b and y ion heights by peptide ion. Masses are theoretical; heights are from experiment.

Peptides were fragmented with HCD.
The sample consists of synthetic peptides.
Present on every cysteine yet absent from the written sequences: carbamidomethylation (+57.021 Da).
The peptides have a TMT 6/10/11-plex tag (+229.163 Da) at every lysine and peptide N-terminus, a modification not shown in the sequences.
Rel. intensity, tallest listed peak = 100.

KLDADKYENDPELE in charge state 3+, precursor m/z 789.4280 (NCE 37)
148.06 30 y1
261.14 32 y2
294.22 14 b1^2
350.76 7 b2^2
408.27 100 b3^2
443.79 5 b4^2
487.24 11 y4
501.31 48 b5^2
587.43 16 b1
679.93 11 b6^2
700.51 5 b2
761.47 7 b7^2
815.54 23 b3
825.99 14 b8^2
883.01 16 b9^2
886.58 2 b4
940.52 57 b10^2
1001.60 20 b5
1053.57 11 b12^2

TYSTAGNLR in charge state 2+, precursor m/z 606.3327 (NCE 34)
175.12 100 y1
288.20 14 y2
331.22 58 b1
402.25 4 y3
459.27 9 y4
494.28 27 b2
530.30 17 y5
581.31 24 b3
631.35 18 y6
682.36 38 b4
718.38 35 y7
753.40 33 b5
810.42 40 b6
881.45 58 y8
924.46 75 b7
1037.55 27 b8

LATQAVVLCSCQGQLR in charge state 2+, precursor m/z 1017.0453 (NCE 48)
175.12 45 y1
288.20 7 y2
343.25 100 b1
414.29 61 b2
416.26 2 y3
473.28 9 y4
515.34 32 b3
601.34 4 y5
643.40 44 b4
714.43 41 b5
761.37 2 y6
813.50 19 b6
848.40 3 y7
912.57 6 b7
1008.43 2 y8
1121.52 1 y9
1220.59 1 y10

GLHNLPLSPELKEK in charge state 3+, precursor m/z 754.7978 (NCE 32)
269.17 2 b3^2
287.19 7 b1
326.19 23 b4^2
376.28 38 y1
382.73 29 b5^2
400.28 20 b2
431.26 4 b6^2
431.79 3 y3^2
487.80 4 b7^2
488.33 23 y4^2
505.32 15 y2
531.32 7 b8^2
537.33 24 b3
601.38 59 y6^2
644.37 11 b10^2
644.90 26 y7^2
651.38 40 b4
700.91 20 b11^2
749.97 100 y9^2
764.46 59 b5
806.51 26 y10^2
861.51 4 b6
863.53 21 y11^2
879.54 9 b12^2
932.06 23 y12^2
944.06 14 b13^2
974.60 9 b7
1061.63 11 b8
1201.76 29 y6
1288.79 16 y7
1401.87 5 y8
1498.92 17 y9